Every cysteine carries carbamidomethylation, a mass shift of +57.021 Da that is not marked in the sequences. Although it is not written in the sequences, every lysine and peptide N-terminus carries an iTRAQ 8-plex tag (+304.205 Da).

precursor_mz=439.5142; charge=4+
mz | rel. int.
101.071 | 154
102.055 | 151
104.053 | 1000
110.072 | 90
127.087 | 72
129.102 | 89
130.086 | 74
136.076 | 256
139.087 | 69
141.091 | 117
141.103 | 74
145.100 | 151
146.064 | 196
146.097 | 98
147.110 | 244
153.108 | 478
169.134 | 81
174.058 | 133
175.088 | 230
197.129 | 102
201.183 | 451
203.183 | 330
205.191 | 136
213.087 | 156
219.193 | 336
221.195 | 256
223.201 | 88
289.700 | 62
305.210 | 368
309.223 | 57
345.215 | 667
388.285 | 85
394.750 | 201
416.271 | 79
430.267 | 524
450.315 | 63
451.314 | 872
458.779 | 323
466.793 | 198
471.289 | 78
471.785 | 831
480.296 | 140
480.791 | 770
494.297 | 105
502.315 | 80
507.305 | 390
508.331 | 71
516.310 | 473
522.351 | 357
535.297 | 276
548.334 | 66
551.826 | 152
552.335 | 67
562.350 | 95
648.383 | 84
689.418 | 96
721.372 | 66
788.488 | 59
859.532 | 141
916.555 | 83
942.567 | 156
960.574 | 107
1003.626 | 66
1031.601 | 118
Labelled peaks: y1 +K = 451.314 | y2 +A = 522.351 | b3 +RLD = 689.418 | b3^2 = 345.215 | b4 +V = 788.488 | b4^2 = 394.750 | b5 +A = 859.532 | b5^2 = 430.267 | b6 +T = 960.574 | b6^2 = 480.791 | b7 +A = 1031.601 | b7^2 = 516.310 | b8^2 +A = 551.826 | b6-18 = 942.567 | b6-18^2 = 471.785 | b7-18^2 = 507.305 | Imm-M = 104.053 | tag ion = 305.210
Best match: RLDVATAAMAK 99%
Modifications: only the fixed ones | Formula: C62[13C]14H135N21[15N]2O21S | Calculated mass: 1754.0334 Da | Intensity explained: 52% | Cleavages seen: 8 of 10 | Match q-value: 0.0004 | Order not fixed by the main ion series: R1-D3

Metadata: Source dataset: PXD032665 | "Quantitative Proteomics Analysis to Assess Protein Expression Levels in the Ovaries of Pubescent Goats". This one is from Capra hircus. Sample conditions: strain: Anhui white goat; material: ovary; itraq mix: prepubertal and pubertal ovaries. enzyme=trypsin. Run on Q Exactive HF.